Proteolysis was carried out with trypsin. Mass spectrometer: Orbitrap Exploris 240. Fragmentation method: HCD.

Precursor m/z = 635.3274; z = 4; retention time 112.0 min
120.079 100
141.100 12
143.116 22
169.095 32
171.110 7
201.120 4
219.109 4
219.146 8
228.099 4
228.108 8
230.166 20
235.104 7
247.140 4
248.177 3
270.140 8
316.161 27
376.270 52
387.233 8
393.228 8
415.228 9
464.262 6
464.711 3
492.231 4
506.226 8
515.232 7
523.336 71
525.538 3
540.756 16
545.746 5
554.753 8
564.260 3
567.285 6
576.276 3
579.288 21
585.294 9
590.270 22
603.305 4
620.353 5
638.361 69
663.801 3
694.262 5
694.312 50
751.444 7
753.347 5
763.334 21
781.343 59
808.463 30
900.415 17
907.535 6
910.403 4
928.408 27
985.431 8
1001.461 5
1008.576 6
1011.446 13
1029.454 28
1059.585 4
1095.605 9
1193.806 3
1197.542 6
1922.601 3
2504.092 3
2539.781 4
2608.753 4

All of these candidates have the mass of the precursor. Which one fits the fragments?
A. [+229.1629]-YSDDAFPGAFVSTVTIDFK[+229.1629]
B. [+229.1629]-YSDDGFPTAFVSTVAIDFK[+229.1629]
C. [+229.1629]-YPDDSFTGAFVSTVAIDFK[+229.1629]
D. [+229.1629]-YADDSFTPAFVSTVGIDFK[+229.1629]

[+229.1629]-YADDSFTPAFVSTVGIDFK[+229.1629], labeled D.

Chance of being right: 0.99
Peak annotations:
120.079	F immonium
141.100	internal-PA-CO
143.116	internal-GI-CO
169.095	internal-PA
171.110	internal-GI
201.120	internal-TV
219.109	internal-AF
219.146	internal-FV-CO
230.166	tag ion
235.104	internal-SF
247.140	internal-FV
270.140	internal-TPA
316.161	internal-PAF
376.270	y1+
393.228	b1+
415.228	internal-PAFV
464.262	b2+
523.336	y2+
579.288	b3+
603.305	internal-PAFVST
620.353	y3-H2O+
638.361	y3+
694.312	b4+
751.444	y4+
753.347	a5+
763.334	b5-H2O+
781.343	b5+
808.463	y5+
900.415	a6+
907.535	y6+
910.403	b6-H2O+
928.408	b6+
1001.461	a7+
1008.576	y7+
1011.446	b7-H2O+
1029.454	b7+
1095.605	y8+
1197.542	b9+